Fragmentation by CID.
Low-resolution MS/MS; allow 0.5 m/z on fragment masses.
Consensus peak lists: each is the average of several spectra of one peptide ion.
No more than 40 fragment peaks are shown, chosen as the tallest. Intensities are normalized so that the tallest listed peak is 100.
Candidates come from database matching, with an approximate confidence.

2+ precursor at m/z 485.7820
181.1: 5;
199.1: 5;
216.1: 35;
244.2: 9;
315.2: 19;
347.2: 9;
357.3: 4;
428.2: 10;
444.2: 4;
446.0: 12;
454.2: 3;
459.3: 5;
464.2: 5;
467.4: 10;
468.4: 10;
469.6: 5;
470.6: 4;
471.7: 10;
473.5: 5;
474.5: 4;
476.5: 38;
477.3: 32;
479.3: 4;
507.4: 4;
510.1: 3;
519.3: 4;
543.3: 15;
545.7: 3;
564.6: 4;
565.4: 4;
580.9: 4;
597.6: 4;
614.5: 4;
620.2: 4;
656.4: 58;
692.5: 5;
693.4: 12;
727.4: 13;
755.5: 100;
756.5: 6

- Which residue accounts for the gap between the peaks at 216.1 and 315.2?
  Delta = 99.1; match: valine (V) (residue mass 99.1).

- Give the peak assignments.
  y2 = 244.2 | y3 = 357.3 | y6 = 656.4 | y7 = 755.5 | b2 = 216.1 | b3 = 315.2 | b7 = 727.4 | b2-NH3 = 199.1 | y4 or b4 = 428.2 | y5 or b5 = 543.3 | prec-H2O^2+ = 476.5 | y7 13C = 756.5

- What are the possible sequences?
    SQVLDALPK (0.99)

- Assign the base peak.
  For m/z 755.5, the assignment is y7: the last 7 residues (VLDALPK), charge 1+.

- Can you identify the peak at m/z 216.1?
  The peak at m/z 216.1 is assigned to b2, which represents the first 2 residues (SQ), charge 1+.